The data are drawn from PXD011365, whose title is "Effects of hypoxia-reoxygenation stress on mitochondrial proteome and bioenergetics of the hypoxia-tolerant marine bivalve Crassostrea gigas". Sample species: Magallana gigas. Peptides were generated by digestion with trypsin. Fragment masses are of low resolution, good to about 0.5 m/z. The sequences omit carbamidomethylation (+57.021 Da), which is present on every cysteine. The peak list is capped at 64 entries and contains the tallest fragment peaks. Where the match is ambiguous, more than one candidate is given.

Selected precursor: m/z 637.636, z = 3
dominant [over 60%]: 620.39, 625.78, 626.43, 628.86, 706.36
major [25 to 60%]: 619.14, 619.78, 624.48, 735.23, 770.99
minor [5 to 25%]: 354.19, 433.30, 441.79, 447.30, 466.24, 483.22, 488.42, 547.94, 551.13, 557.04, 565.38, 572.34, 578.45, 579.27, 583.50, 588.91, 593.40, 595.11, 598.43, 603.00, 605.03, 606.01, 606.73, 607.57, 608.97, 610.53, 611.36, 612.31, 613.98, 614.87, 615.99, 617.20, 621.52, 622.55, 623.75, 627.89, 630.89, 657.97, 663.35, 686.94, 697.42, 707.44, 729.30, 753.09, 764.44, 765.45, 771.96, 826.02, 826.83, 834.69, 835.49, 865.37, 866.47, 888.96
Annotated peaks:
- 447.30: y4
- 663.35: y6
- 764.44: y7
- 865.37: y8
- 433.30: y8++
- 547.94: y10++
- 598.43: y11++
- 706.36: y13++
- 770.99: y14++
- 765.45: y7 13C
- 866.47: y8 13C
Matches:
1. QNQEESTTQTTTDTAKK, very high
Mods: none; Formula: C75H127N23O35; Calculated monoisotopic mass: 1909.8865 Da; Matched intensity: 20%; Bonds covered: 8 of 16; Precursor neutral mass: 1909.886 Da; Residues whose order the peaks leave open: Q1-Q3, E5-S6, T8-Q9, T12-D13, T14-K17